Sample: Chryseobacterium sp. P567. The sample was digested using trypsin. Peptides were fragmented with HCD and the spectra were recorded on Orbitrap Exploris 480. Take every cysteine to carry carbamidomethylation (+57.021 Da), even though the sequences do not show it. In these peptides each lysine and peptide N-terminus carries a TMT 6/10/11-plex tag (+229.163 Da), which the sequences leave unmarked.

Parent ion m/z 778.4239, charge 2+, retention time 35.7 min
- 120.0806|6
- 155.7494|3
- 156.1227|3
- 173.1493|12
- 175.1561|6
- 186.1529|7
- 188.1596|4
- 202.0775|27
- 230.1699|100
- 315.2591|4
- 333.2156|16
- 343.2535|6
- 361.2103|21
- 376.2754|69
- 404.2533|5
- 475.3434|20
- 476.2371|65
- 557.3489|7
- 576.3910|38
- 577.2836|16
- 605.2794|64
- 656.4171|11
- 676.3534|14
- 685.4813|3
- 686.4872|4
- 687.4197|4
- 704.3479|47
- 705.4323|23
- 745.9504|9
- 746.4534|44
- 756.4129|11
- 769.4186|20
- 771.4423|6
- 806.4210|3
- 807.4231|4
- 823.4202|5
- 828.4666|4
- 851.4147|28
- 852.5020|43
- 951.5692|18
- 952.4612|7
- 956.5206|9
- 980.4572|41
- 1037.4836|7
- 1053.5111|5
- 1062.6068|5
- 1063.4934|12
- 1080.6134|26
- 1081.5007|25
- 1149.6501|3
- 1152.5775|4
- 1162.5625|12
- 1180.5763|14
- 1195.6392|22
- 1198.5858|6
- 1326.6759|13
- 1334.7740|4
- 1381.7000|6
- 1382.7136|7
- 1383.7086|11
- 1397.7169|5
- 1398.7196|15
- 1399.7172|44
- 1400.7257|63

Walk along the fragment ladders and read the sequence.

Neutral mass 1554.833 Da (precursor m/z 778.4239, 2+).

y series read C-terminus first; origin at water plus a proton (19.018):
y1 376.2754: +357.2576 = K(+229.16)
y2 475.3434: +99.0680 = V
y3 576.3910: +101.0476 = T
y4 705.4323: +129.0413 = E
y5 852.5020: +147.0697 = F
y6 951.5692: +99.0672 = V
y7 1080.6134: +129.0442 = E
y8 1195.6392: +115.0258 = D
Gap from the last y ion to MH+: 360.20 = M with the terminal +229.16

In the b series, reading runs from the N-terminus and begins at a proton (1.007):
b1 361.2103: +360.2030 = M with the terminal +229.16
b2 476.2371: +115.0268 = D
b3 605.2794: +129.0423 = E
b4 704.3479: +99.0685 = V
b5 851.4147: +147.0668 = F
b6 980.4572: +129.0425 = E
b7 1081.5007: +101.0435 = T
b8 1180.5763: +99.0756 = V
Interval from the last b ion to the full peptide (MH+ less H2O): 357.25 = K(+229.16)

The peptide matched here is MDEVFETVK; its mass is calculated as 1554.837 Da.

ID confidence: 0.99
Ions assigned: immonium F 120.08 | cleaved tag 230.17 | a1 333.22 | b1 361.21 | y1 376.28 | y2 475.34 | b2 476.24 | y3 576.39 | a3 577.28 | b3 605.28 | a4 676.35 | y4-H2O 687.42 | b4 704.35 | y4 705.43 | parent-H2O^2+ 769.42 | a5 823.42 | b5 851.41 | y5 852.50 | y6 951.57 | a6 952.46 | b6 980.46 | a7 1053.51 | y7-H2O 1062.61 | b7-H2O 1063.49 | y7 1080.61 | b7 1081.50 | a8 1152.58 | b8-H2O 1162.56 | b8 1180.58 | y8 1195.64